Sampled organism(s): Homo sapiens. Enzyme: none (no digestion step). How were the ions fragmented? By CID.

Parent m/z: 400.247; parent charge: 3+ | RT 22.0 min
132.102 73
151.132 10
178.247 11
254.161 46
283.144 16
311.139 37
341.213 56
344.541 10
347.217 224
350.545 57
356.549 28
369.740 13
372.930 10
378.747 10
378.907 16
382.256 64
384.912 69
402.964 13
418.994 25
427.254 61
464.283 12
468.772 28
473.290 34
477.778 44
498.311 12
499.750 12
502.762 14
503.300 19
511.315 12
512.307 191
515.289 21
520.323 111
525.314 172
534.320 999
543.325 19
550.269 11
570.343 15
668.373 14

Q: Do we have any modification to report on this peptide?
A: No, none to report.

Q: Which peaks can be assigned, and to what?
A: [(534.320, "b9(2+)"), (525.314, "b9-H2O(2+)"), (132.102, "y1"), (382.256, "b3"), (427.254, "b7(2+)"), (254.161, "b2"), (477.778, "b8(2+)"), (473.290, "y8(2+)"), (468.772, "b8-H2O(2+)"), (369.740, "b6(2+)"), (464.283, "y8-H2O(2+)")]

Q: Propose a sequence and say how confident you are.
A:
* RPKTVRDTLL - 99%

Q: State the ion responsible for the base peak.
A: The ion b9(2+) accounts for m/z 534.320: the first 9 residues (RPKTVRDTL), charge 2+.

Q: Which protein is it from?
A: Interferon regulatory factor 2-binding protein 2 (IRF2BP2, Q7Z5L9), residues 301 to 310.

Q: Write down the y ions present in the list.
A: y1 and y8.

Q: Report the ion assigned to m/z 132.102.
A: The identity of the m/z 132.102 peak is y1: the last residue (L), charge 1+.